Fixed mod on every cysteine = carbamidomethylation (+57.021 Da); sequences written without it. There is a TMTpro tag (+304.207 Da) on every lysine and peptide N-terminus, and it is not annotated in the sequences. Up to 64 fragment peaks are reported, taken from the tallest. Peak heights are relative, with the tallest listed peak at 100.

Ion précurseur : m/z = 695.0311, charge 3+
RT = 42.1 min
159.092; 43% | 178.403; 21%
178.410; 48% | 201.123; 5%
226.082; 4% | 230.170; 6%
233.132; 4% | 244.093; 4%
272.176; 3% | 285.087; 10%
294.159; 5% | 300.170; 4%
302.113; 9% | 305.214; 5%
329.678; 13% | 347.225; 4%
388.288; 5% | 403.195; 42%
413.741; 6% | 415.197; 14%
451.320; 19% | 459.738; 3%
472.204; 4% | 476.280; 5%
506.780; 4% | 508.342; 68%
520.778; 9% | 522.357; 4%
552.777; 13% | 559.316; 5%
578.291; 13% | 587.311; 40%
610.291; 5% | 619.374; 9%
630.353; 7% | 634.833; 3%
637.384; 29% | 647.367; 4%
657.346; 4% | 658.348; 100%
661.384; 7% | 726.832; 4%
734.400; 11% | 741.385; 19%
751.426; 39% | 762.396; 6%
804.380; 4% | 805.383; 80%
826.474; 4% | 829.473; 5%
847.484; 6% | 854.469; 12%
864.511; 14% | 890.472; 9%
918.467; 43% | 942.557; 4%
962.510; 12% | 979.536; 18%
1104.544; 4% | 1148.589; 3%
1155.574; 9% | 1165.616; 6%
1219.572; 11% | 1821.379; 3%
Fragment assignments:
451.320  y1 +K
508.342  y2 +G
637.384  y3 +E
751.426  y4 +N
864.511  y5 +L
979.536  y6 +D
1165.616  y7 +W
587.311  b3 +D[Dehydrated]GQ
658.348  b4 +A
805.383  b5 +M[Oxidation]
918.467  b6 +L
1104.544  b7 +W
1219.572  b8 +D
619.374  y3-18
734.400  y4-17
847.484  y5-17
962.510  y6-17
1148.589  y7-17
741.385  b5-64
854.469  b6-64
1155.574  b8-64
559.316  a3
630.353  a4
890.472  a6
226.082  internal-NE-18
244.093  internal-NE
272.176  internal-LW-28
300.170  internal-LW
302.113  internal-WD
415.197  internal-LWD
472.204  internal-DLNE
159.092  imm. W
305.214  whole tag
Potential peptides:
1. D[Dehydrated]GQAM[Oxidation]LWDLNEGK [0.85]
Mods: dehydration on D1 and oxidation on M5
Chemical formula: C79[13C]14H145N19[15N]4O28S
Explained intensity: 71%
Bond coverage: 10 of 12
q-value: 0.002
Protein: Small ribosomal subunit protein RACK1 (RACK1, P63244)
Organism: Homo sapiens
Measured neutral mass: 2082.071 Da
Stretches of unproven order: D1-Q3

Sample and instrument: The sample material stems from Homo sapiens. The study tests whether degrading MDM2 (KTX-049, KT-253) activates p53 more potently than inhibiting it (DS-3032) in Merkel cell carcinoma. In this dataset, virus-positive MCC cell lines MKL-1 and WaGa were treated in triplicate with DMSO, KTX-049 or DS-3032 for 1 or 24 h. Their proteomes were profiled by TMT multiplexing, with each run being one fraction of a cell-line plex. Cells lysed in 8 M urea/EPPS, reduced (TCEP), alkylated (iodoacetamide), methanol-chloroform precipitated, trypsin digested, TMT labelled and fractionated; analysed on Orbitrap Fusion Lumos. Cleaved with trypsin. The mass spectrometer used was Orbitrap Fusion Lumos, with HCD as the fragmentation method.